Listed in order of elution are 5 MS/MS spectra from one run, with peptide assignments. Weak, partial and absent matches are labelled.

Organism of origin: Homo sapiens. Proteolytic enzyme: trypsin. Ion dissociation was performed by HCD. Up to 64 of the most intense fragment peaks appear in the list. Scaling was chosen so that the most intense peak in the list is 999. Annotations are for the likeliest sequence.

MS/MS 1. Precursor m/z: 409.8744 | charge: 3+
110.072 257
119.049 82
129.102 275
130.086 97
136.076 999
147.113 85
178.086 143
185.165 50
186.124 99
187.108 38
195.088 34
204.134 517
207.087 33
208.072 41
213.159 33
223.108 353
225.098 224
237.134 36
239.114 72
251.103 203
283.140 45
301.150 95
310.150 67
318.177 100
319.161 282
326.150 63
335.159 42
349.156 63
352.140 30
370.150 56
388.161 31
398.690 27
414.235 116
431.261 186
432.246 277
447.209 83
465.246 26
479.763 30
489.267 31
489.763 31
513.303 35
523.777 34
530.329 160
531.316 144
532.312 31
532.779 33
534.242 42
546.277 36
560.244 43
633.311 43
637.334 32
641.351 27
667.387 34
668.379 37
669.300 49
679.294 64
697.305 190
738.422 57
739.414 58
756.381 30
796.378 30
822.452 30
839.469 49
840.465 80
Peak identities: 147.113 (y1 +K) | 204.134 (y2 +G) | 319.161 (y3 +N(deam)) | 432.246 (y4 +L) | 531.316 (y5 +V) | 668.379 (y6 +H) | 739.414 (y7 +A) | 840.465 (y8 +T) | 489.267 (y9^2 +H) | 532.779 (y10^2 +S) | 251.103 (b2 +YS) | 388.161 (b3 +H) | 560.244 (b5 +TA) | 697.305 (b6 +H) | 349.156 (b6^2) | 796.378 (b7 +V) | 398.690 (b7^2) | 129.102 (y1-H2O) | 130.086 (y1-NH3) | 186.124 (y2-H2O) | 187.108 (y2-NH3) | 301.150 (y3-H2O) | 414.235 (y4-H2O) | 822.452 (y8-H2O) | 523.777 (y10-H2O^2) | 370.150 (b3-H2O) | 679.294 (b6-H2O) | 223.108 (a2) | 185.165 (int VL-CO) | 207.087 (int SH-H2O) | 213.159 (int VL) | 225.098 (int SH) | 237.134 (int HV) | 239.114 (int HT) | 310.150 (int HTA) | 447.209 (int HTAH) | 465.246 (int HVLN(deam)) | 110.072 (imm(H)) | 136.076 (imm(Y))
Possible peptides:
#1 YSHTAHVLN(deam)GK [firm, 99%]
Intensity explained: 78%
Protein match: tRNA wybutosine-synthesizing protein 4 (LCMT2, O60294)
Position in protein: 587-597
Order not fixed by the main ion series: none

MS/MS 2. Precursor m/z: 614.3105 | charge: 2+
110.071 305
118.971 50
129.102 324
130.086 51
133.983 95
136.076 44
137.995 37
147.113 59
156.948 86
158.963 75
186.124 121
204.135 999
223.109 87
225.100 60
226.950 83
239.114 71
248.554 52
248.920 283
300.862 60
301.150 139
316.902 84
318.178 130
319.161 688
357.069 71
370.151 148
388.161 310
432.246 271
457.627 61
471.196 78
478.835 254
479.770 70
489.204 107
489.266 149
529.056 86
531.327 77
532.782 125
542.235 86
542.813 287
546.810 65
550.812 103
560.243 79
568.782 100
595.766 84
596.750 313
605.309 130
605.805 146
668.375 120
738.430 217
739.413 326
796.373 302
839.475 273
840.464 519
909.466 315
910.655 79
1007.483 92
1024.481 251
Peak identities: 147.113 (y1 +K) | 204.135 (y2 +G) | 319.161 (y3 +N(deam)) | 432.246 (y4 +L) | 668.375 (y6 +HV) | 739.413 (y7 +A) | 840.464 (y8 +T) | 489.266 (y9^2 +H) | 532.782 (y10^2 +S) | 388.161 (b3 +YSH) | 489.204 (b4 +T) | 560.243 (b5 +A) | 796.373 (b7 +HV) | 909.466 (b8 +L) | 1024.481 (b9 +N(deam)) | 129.102 (y1-H2O) | 130.086 (y1-NH3) | 186.124 (y2-H2O) | 301.150 (y3-H2O) | 370.151 (b3-H2O) | 471.196 (b4-H2O) | 542.235 (b5-H2O) | 223.109 (a2) | 605.309 (precursor-H2O^2) | 605.805 (precursor-NH3^2) | 225.100 (int SH) | 239.114 (int HT) | 110.071 (imm(H)) | 136.076 (imm(Y))
Possible peptides:
#1 YSHTAHVLN(deam)GK [firm, 99%]
Intensity explained: 66%
Protein match: tRNA wybutosine-synthesizing protein 4 (LCMT2, O60294)
Position in protein: 587-597
Order not fixed by the main ion series: H6-V7

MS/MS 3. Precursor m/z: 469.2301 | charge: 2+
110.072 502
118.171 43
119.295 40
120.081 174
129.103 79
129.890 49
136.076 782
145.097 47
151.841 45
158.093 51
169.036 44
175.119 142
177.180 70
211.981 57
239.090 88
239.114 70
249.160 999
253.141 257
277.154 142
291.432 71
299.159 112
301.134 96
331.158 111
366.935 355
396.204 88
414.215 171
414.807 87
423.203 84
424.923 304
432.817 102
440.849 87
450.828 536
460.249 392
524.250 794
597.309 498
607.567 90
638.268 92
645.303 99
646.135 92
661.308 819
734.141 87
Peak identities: 175.119 (y1 +R) | 423.203 (y3 +M(ox)T) | 524.250 (y4 +T) | 661.308 (y5 +H) | 331.158 (y5^2) | 277.154 (b2 +LY) | 414.215 (b3 +H) | 158.093 (y1-NH3) | 460.249 (y4-CH4SO) | 597.309 (y5-CH4SO) | 299.159 (y5-CH4SO^2) | 396.204 (b3-H2O) | 249.160 (a2) | 239.114 (int HT) | 110.072 (imm(H)) | 136.076 (imm(Y))
Possible peptides:
#1 LYHTM(ox)TR [good, 95%]
Intensity explained: 65%
Protein match: tRNA wybutosine-synthesizing protein 4 (LCMT2, O60294)
Position in protein: 418-424
Order not fixed by the main ion series: L1-Y2, M5-T6

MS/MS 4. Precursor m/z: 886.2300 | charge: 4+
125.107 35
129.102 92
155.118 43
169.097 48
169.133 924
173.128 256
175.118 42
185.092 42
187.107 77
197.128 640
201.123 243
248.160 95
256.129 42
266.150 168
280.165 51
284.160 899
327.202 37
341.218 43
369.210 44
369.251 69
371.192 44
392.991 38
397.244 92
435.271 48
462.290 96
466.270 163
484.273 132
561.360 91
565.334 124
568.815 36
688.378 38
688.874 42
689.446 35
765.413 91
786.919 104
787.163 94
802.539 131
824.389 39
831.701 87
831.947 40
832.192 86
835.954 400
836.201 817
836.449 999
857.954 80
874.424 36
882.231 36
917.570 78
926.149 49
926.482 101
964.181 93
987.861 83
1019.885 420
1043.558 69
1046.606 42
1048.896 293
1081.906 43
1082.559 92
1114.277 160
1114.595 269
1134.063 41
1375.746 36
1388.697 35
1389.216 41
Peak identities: 248.160 (y2 +TK) | 462.290 (y4 +TI) | 561.360 (y5 +V) | 689.446 (y6 +K) | 802.539 (y7 +L) | 917.570 (y8 +D) | 1046.606 (y9 +E) | 1375.746 (y12 +NNT) | 688.378 (y12^2) | 926.149 (y24^3) | 1019.885 (y27^3 +PAL) | 1048.896 (y28^3 +S) | 1081.906 (y29^3 +V) | 1114.277 (y30^3 +P) | 835.954 (y30^4) | 201.123 (b2 +LS) | 397.244 (b4 +PV) | 484.273 (b5 +S) | 129.102 (y1-H2O) | 565.334 (y10-H2O^2) | 280.165 (b3-H2O) | 466.270 (b5-H2O) | 173.128 (a2) | 369.251 (a4) | 256.129 (int SPA) | 266.150 (int SPV-H2O) | 284.160 (int SPV) | 341.218 (int VLQ) | 369.210 (int SPAL) | 371.192 (int SPVS) | 688.874 (y12^2 13C) | 836.201 (y30^4 13C) | 836.449 (y30^4 13C2) | 926.482 (y24^3 13C)
Possible peptides:
#1 LSPVSPALGVLQLHFFKSEDNNTEDLKVTITK selected as M+1 [tentative, 60%]
#2 LSPVSPALGVLQLHFFKSEDN(deam)NTEDLKVTITK [speculative, 10%]
#3 LSPVSPALGVLQ(deam)LHFFKSEDNNTEDLKVTITK [speculative, 10%]
#4 LSPVSPALGVLQLHFFKSEDNN(deam)TEDLKVTITK [speculative, 5%]
Protein match: tRNA wybutosine-synthesizing protein 4 (LCMT2, O60294)
Position in protein: 437-468

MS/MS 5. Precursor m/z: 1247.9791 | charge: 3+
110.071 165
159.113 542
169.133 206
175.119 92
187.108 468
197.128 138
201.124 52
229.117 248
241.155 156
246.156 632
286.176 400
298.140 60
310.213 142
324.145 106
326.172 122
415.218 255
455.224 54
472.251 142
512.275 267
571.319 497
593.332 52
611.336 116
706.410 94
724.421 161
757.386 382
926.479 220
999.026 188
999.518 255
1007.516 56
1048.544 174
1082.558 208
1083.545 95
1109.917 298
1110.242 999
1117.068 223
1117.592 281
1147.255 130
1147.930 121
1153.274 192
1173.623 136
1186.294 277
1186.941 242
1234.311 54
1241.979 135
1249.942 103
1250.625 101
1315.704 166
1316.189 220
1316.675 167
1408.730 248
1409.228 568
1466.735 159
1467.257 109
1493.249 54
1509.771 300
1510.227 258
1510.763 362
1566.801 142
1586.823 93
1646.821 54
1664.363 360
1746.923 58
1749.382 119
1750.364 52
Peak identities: 175.119 (y1 +R) | 246.156 (y2 +A) | 472.251 (y4 +PE) | 571.319 (y5 +V) | 757.386 (y7 +GE) | 1082.558 (y10 +PVE) | 999.026 (y18^2) | 1048.544 (y19^2 +V) | 1117.068 (y20^2 +H) | 1173.623 (y21^2 +L) | 1315.704 (y23^2 +HF) | 1408.730 (y24^2 +W) | 1664.363 (y29^2) | 187.108 (b2 +SV) | 286.176 (b3 +V) | 415.218 (b4 +E) | 512.275 (b5 +P) | 611.336 (b6 +V) | 724.421 (b7 +L) | 926.479 (b9 +SD) | 1509.771 (b13) | 1646.821 (b14 +H) | 1493.249 (b26^2) | 455.224 (y4-NH3) | 593.332 (b6-H2O) | 706.410 (b7-H2O) | 159.113 (a2) | 1241.979 (precursor-H2O^3) | 169.133 (int PV-CO) | 197.128 (int PV) | 201.124 (int LS) | 229.117 (int VE) | 298.140 (int PEA) | 310.213 (int PVL) | 324.145 (int WH) | 326.172 (int VEP) | 110.071 (imm(H)) | 1409.228 (y24^2 13C) | 1510.763 (b13 13C)
Possible peptides:
#1 SVVEPVLSDWHFLHVGTMAWVRIPVEGEVPEAR [firm, 99%]
Intensity explained: 65%
Protein match: tRNA wybutosine-synthesizing protein 4 (LCMT2, O60294)
Position in protein: 502-534
Order not fixed by the main ion series: S1-V2, S8-D9, H11-F12, G16-I23, P24-E26, G27-E28, P30-E31